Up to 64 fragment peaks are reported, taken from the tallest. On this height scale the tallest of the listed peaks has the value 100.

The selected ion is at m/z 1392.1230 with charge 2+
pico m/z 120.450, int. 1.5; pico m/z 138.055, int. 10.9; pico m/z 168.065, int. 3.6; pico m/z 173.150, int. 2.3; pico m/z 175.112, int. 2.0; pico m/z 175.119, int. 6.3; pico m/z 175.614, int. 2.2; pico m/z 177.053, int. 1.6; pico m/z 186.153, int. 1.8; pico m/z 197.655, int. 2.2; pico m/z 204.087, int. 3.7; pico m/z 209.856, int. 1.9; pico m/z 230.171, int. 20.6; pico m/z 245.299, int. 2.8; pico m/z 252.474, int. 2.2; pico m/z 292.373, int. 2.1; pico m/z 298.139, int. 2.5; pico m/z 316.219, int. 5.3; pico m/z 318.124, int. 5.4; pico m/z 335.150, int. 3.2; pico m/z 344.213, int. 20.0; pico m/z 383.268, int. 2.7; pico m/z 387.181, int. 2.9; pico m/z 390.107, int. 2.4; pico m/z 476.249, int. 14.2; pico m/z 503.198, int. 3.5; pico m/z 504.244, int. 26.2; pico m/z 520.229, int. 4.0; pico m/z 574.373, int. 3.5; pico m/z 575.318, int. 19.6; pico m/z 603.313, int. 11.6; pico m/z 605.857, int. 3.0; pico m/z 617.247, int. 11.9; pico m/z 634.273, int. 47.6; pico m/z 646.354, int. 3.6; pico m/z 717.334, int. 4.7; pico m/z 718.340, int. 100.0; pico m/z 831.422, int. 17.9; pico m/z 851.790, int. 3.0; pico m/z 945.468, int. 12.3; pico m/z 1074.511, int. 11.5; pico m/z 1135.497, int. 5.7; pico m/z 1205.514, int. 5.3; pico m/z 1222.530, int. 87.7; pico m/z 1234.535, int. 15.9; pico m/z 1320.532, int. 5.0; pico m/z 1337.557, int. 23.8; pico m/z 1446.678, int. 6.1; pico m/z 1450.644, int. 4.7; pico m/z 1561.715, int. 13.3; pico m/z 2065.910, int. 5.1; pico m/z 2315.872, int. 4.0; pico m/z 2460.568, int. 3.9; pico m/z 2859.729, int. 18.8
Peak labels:
  175.12 y(1) +R
  335.15 y(2) +C(cam)
  520.23 y(4) +GQ
  634.27 y(5) +N
  1135.50 y(9)
  1222.53 y(10) +S
  1337.56 y(11) +N(deam)
  1450.64 y(12) +L
  2065.91 y(17)
  344.21 b(1) +(tmt)-N
  504.24 b(2) +C(cam)
  603.31 b(3) +V
  718.34 b(4) +D
  831.42 b(5) +I
  945.47 b(6) +N
  1074.51 b(7) +E
  1234.54 b(8) +C(cam)
  1446.68 b(10) +VL
  1561.72 b(11) +N(deam)
  318.12 y(2)-NH3
  503.20 y(4)-NH3
  617.25 y(5)-NH3
  1205.51 y(10)-NH3
  1320.53 y(11)-NH3
  316.22 a(1)
  476.25 a(2)
  575.32 a(3)
  390.11 internal C(cam)DN
  230.17 tag ion
Suggested sequence: (tmt)-NC(cam)VDINEC(cam)VLN(deam)SLLC(cam)DNGQC(cam)R (0.99)
Molecular formula: C107[13C]4H184N33[15N]O41S4
Monoisotopic mass: 2782.2346 Da
Precursor mass error: -1.1 ppm
Matched intensity: 85%
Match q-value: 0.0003
From protein: Fibrillin-1 (FBN1, P35555)
Residues: 762-782
Order not shown by the fragments: L13-D16, G18-Q19

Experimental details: Organism of origin: Homo sapiens. Sample conditions: material: lung tissue; clinical group: never-smoker lung adenocarcinoma without EGFR or ALK alteration; extract: tryptic peptides, high-pH reversed-phase fraction, global proteome; fraction: 19. Cleavage enzyme: trypsin. Fragment spectra were generated by HCD and measured on Q Exactive.